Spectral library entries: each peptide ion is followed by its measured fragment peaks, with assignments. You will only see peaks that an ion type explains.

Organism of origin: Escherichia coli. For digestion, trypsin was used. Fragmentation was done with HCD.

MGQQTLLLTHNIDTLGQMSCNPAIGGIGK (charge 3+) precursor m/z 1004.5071
186.088   165 internal GQ
186.123   113 y2-H2O
204.134   365 y2
317.127   265 b3
374.239   121 y4
431.262   851 y5
445.185   161 b4
544.346   282 y6
641.303   145 b6-H2O
659.319   131 b6
712.437   705 y8
733.377   152 b13++
772.406   119 b7
774.897   194 b14-H2O++
775.398   273 b14-NH3++
783.904   163 b14++
826.481   237 y9
929.485   355 y10
1016.519   1000 y11
1147.559   650 y12
1275.613   181 y13
1315.616   135 y14-NH3
1332.640   688 y14
1350.703   174 b12
1465.748   179 b13
1548.794   114 b14-H2O
Assignment confidence: confident, 99%

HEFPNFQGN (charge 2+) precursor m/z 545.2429
173.055   602 y2-NH3
190.082   378 y2
267.109   401 b2
396.166   501 b3-H2O
414.178   949 b3
625.273   1000 b5
900.404   265 b7
Assignment confidence: confident, 98%